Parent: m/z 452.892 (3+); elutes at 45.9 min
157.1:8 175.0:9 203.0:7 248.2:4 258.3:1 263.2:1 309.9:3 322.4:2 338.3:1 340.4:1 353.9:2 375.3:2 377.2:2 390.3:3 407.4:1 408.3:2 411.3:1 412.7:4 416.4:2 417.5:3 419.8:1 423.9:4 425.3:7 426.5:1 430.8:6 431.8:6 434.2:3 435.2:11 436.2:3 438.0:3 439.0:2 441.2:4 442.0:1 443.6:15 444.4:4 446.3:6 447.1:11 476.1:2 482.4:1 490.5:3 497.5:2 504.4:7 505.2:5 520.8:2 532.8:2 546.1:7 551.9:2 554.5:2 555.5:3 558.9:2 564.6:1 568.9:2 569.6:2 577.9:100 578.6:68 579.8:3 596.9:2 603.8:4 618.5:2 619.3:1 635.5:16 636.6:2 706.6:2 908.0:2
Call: SDFM(ox)LEKLETK, 99%
Modifications: oxidation on M4
Chemical formula: C59H97N13O21S
Calculated monoisotopic mass: 1355.6643 Da
Protein's organism: Homo sapiens
Measured neutral mass: 1355.654 Da
Residues the ladder does not order: L5-E6, L8-E9, T10-K11
Matched peaks: 175.0 a2 | 203.0 b2 | 248.2 y2 | 309.9 y5²⁺ | 430.8 y7²⁺ | 434.2 b7²⁺ | 447.1 precursor-H2O³⁺ | 504.4 y8²⁺ | 555.5 b9²⁺ | 577.9 y9²⁺ | 618.5 y5 | 635.5 y10²⁺

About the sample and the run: Sampled organism(s): Homo sapiens. Digestion of the proteins employed trypsin. Spectra were recorded on LTQ Orbitrap Velos using CID fragmentation. Fragment m/z values are accurate only to about 0.5.